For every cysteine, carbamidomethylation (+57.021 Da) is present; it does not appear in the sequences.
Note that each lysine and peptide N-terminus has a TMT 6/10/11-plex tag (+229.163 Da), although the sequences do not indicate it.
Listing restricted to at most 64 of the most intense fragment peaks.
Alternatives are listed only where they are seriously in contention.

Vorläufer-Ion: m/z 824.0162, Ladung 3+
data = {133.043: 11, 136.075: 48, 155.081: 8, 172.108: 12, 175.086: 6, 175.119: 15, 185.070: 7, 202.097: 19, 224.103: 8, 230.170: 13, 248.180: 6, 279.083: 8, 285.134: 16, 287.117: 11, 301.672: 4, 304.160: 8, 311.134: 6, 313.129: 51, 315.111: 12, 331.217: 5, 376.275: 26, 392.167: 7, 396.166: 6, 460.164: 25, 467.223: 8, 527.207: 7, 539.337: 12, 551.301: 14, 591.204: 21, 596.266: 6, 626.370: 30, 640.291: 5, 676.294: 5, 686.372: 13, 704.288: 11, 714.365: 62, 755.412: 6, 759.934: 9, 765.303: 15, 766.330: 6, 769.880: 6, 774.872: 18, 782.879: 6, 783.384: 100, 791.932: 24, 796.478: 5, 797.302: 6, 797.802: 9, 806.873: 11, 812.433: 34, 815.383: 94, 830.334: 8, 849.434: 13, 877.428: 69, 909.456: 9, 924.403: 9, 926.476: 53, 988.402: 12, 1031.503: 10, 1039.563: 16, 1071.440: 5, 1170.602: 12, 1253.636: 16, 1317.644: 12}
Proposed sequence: TYGYYPGCSGM[+15.9949]GTSM[+15.9949]EYER
Reliability: 99%
Modified residues: oxidation on M11 and oxidation on M15 | Calculated monoisotopic mass: 2469.0126 Da | Error: +5.7 ppm | Explained intensity: 34% | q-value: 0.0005 | Precursor neutral mass: 2469.027 Da
Assigned peaks:
133.043 → C(cam) immonium
136.075 → Y immonium
175.119 → y1
230.170 → tag ion
304.160 → y2
315.111 → internal PGC
331.217 → b1
467.223 → y3
551.301 → b3
596.266 → y4
686.372 → a4
714.365 → b4
765.303 → y14-CH4SO^2+
766.330 → y6-CH4SO
797.302 → y14^2+
797.802 → y14^2+ M+1
830.334 → y6
849.434 → a5
877.428 → b5
924.403 → y8-CH4SO
988.402 → y8
1031.503 → b7
1071.440 → y9-CH4SO

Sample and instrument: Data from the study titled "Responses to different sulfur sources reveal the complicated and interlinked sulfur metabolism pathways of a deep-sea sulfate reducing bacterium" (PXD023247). Sample organism: Oceanidesulfovibrio marinus. Experimental condition: run type: fraction series; strain: CS1; material: cells. The peptides come from proteins digested with trypsin. These are HCD spectra acquired on Q Exactive Plus.